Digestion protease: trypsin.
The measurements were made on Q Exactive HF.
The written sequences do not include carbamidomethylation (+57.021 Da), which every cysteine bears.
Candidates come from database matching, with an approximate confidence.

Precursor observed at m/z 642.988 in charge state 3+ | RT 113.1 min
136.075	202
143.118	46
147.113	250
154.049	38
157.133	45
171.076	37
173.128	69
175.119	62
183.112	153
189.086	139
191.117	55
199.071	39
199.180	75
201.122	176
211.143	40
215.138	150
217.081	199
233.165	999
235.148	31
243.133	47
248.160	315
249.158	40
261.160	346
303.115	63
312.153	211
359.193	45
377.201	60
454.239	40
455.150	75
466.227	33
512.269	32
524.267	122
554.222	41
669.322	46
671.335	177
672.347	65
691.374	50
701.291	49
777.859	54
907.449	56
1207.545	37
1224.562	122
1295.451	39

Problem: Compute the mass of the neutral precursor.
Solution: A neutral mass of 1925.942 Da follows from (m/z − 1.00728) × 3.

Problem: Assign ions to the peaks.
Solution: y(1) +K = 147.113, y(2) +T = 248.160, y(3) +E = 377.201, y(4) +F = 524.267, y(5) +F = 671.335, y(7) +HV = 907.449, y(7)++ = 454.239, y(10) +SDD = 1224.562, y(11)++ +L = 669.322, b(2) +FL = 261.160, y(3)-H2O = 359.193, y(10)-NH3 = 1207.545, a(2) = 233.165, internal-LS-CO = 173.128, internal-LS-H2O = 183.112, internal-SE-CO = 189.086, internal-SE-H2O = 199.071, internal-LS = 201.122, internal-EL-CO = 215.138, internal-SE = 217.081, internal-EL = 243.133, internal-SDDH = 455.150, y(5) M+1 = 672.347

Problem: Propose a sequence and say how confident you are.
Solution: FLLSELSDDHVFFETK
P(correct): 0.99